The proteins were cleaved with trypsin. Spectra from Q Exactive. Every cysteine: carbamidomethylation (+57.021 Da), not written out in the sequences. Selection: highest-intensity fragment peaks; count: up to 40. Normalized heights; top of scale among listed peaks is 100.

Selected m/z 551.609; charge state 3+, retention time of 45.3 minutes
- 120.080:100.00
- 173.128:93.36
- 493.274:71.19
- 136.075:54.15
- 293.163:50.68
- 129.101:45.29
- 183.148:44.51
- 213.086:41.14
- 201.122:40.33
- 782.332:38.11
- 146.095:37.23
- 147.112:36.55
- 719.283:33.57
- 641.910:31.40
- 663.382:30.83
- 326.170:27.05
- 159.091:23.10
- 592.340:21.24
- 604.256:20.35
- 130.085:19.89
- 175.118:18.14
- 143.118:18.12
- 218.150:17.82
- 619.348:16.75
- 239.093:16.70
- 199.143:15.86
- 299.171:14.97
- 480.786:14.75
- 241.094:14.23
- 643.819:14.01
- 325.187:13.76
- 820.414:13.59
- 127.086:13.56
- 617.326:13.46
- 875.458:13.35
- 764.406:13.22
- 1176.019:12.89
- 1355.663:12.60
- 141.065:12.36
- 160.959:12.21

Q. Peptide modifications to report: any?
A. No.

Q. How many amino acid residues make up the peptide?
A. 15 amino acid residues.

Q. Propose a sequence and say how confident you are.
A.
* SIPDLYDDAAVFQAK (confidence 99%)

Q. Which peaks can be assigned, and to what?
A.
120.080: Imm-F
129.101: y1-H2O
130.085: y1-NH3
136.075: Imm-Y
147.112: y1
173.128: a2
201.122: b2
213.086: internal-PD
218.150: y2
326.170: internal-IPD
493.274: y4
592.340: y5
604.256: internal-PDLYD
663.382: y6
719.283: internal-PDLYDD
1355.663: y12